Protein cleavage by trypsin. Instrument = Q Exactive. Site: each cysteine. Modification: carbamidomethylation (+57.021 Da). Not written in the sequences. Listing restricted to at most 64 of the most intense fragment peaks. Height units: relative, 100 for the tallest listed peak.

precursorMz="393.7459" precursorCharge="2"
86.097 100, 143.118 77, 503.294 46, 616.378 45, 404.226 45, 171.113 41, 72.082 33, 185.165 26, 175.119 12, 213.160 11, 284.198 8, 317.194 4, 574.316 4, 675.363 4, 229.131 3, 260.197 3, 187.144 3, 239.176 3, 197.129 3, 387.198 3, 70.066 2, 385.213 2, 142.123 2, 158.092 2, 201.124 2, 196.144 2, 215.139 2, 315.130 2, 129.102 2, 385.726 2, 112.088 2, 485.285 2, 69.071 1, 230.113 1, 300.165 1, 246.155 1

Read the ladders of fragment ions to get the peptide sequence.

Precursor at m/z 393.7459 and 2+, hence neutral mass 785.477 Da.

In the y series, reading runs from the C-terminus and begins at water plus a proton (19.018):
y1 175.119: +156.101 = R
y2 246.155: +71.036 = A
y3 317.194: +71.039 = A
y4 404.226: +87.032 = S
y5 503.294: +99.068 = V
y6 616.378: +113.084 = L/I
Last y -> MH+ (whole peptide): 170.11 = a gap that may be A + V, or G + L/I (this step gives no order)

b-ion series, N-terminus onward, starting at 1.007 (a proton):
b2 171.113: +170.106 = a gap that may be A + V, or G + L/I (this step gives no order)
b3 284.198: +113.085 = L/I

From these steps alone: [170.106]LVSAAR. L stands for leucine or isoleucine, which have the same mass.

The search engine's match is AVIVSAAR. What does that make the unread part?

Gap 170.106 -> AV (170.106)
Calculated mass 785.476 Da; observed 785.477 Da.

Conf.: confident, 99%
Peak identities: y1+ at 175.119 | y2+ at 246.155 | y3+ at 317.194 | y4+ at 404.226 | y5+ at 503.294 | y6+ at 616.378 | b2+ at 171.113 | b3+ at 284.198 | y1-NH3+ at 158.092 | y2-NH3+ at 229.131 | y3-NH3+ at 300.165 | y4-NH3+ at 387.198 | y5-H2O+ at 485.285 | a2+ at 143.118 | internal VI-CO at 185.165 | internal VI at 213.160 | internal SAA at 230.113 | immonium V at 72.082 | immonium L/I at 86.097 | immonium R-NH3 at 112.088